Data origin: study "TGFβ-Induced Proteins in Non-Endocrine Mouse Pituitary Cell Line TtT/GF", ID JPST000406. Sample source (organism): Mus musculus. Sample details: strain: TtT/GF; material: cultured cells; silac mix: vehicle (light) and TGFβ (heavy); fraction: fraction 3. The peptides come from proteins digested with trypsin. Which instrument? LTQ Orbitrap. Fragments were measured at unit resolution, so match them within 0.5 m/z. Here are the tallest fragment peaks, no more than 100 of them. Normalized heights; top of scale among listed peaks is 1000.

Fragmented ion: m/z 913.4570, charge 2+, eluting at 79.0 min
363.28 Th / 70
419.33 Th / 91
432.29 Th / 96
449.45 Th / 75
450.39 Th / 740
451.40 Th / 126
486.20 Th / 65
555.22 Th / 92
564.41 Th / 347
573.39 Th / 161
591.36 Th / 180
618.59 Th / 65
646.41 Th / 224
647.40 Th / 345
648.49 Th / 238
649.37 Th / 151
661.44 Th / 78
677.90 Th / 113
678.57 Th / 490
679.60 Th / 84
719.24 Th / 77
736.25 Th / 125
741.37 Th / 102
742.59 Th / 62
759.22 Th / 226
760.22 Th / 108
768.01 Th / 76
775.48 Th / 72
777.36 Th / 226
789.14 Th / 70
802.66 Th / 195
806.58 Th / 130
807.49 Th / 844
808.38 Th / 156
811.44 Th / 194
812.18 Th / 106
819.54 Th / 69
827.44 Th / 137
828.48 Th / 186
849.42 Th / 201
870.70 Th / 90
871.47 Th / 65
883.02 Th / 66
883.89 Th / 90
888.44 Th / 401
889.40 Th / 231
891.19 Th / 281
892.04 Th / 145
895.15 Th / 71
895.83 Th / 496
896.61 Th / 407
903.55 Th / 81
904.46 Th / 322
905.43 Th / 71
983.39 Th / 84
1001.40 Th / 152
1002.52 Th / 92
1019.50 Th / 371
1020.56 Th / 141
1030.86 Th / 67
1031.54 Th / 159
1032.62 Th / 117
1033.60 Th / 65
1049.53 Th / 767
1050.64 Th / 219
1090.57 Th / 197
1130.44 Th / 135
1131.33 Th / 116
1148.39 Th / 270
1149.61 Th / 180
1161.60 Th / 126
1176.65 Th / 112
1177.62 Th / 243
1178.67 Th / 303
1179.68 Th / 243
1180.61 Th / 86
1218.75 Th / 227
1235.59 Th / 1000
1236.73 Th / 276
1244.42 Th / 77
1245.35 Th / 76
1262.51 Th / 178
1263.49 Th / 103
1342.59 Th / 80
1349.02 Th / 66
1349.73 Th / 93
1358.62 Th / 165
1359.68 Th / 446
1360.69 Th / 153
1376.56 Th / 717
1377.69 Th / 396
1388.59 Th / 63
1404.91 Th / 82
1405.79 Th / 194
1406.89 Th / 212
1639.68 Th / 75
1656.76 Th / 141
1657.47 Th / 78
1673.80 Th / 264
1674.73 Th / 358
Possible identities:
1. GFSEGLWEIENNPTVK[+6.0201]: 99%
Mods: a heavy SILAC label on K16
Error: +0.3 ppm
Explained intensity: 58%
From protein: Hepatoma-derived growth factor (Hdgf, P51859)
Position in protein: 81-96
Measured neutral mass: 1824.899 Da
Residues whose order the peaks leave open: G1-F2, G5-L6, E8-I9, P13-V15
Peaks accounted for: y(4) at 450.39, y(5) at 564.41, y(6) at 678.57, y(7) at 807.49, y(9) at 1049.53, y(10) at 1235.59, y(10)^2 at 618.59, y(12) at 1405.79, y(13)^2 at 768.01, y(14)^2 at 811.44, b(6) at 591.36, b(7) at 777.36, b(9) at 1019.50, b(10) at 1148.39, b(11) at 1262.51, b(12) at 1376.56, b(15) at 1673.80, y(4)-18 at 432.29, y(6)-17 at 661.44, y(8)-17 at 903.55, y(9)-18 at 1031.54, y(12)-17 at 1388.59, b(6)-18 at 573.39, b(8)-18 at 888.44, b(9)-18 at 1001.40, b(10)-18 at 1130.44, b(11)-18 at 1244.42, b(12)-18 at 1358.62, b(15)-17 at 1656.76, b(7)-18 or y(13)-18^2 at 759.22, precursor-18^2 at 904.46, y(4)+i at 451.40, y(6)+i at 679.60, y(7)+i at 808.38, b(8)-18+i at 889.40, b(9)-18+i at 1002.52, b(9)+i at 1020.56, y(9)-18+i at 1032.62, y(9)+i at 1050.64, b(10)-18+i at 1131.33, y(10)+i at 1236.73, b(11)-18+i at 1245.35, b(11)+i at 1263.49, b(12)+i at 1377.69, y(12)+i at 1406.89